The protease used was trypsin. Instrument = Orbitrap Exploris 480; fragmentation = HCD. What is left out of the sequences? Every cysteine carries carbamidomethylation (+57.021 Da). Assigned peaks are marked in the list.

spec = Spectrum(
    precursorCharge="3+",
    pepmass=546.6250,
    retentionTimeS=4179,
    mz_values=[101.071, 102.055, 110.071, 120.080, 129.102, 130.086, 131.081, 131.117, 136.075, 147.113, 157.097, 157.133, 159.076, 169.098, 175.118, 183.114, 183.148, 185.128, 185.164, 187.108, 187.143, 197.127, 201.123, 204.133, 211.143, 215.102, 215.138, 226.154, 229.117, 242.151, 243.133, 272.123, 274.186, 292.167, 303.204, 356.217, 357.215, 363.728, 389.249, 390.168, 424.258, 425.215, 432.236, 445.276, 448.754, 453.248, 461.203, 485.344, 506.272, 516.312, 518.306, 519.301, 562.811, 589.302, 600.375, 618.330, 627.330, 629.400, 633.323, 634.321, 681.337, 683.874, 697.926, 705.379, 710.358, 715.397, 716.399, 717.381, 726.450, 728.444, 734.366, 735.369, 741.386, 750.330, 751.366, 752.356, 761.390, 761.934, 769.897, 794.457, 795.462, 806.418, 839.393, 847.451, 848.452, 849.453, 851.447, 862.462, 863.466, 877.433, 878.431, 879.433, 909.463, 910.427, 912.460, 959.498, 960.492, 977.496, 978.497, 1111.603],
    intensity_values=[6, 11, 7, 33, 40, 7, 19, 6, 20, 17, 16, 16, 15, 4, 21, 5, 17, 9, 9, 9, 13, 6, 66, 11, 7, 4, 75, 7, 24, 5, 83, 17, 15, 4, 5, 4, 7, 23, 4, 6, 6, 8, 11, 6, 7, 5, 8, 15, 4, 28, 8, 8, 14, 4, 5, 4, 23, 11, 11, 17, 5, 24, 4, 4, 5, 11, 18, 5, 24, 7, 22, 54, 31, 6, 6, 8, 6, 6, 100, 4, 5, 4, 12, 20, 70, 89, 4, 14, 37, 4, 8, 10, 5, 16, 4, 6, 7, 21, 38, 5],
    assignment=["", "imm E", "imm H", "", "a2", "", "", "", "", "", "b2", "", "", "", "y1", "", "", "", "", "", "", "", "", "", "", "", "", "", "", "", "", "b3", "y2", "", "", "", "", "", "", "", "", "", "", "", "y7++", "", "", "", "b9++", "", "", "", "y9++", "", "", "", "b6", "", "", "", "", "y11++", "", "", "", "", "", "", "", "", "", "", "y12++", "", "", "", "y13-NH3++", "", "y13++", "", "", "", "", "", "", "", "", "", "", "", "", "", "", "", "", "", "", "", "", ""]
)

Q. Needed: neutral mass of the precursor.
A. From (m/z − 1.00728) × 3 we get 1636.853 Da.

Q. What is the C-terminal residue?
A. R, that is, arginine.

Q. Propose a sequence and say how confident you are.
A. VGDLELDRLSHEVR - very strong, 99%
Looks chimeric with: IEITDETLR (2+, m/z 545.29): b2 at 243.133, b3 at 356.217, y3 at 389.249, y5 at 633.323, y6 at 734.366, y7 at 847.451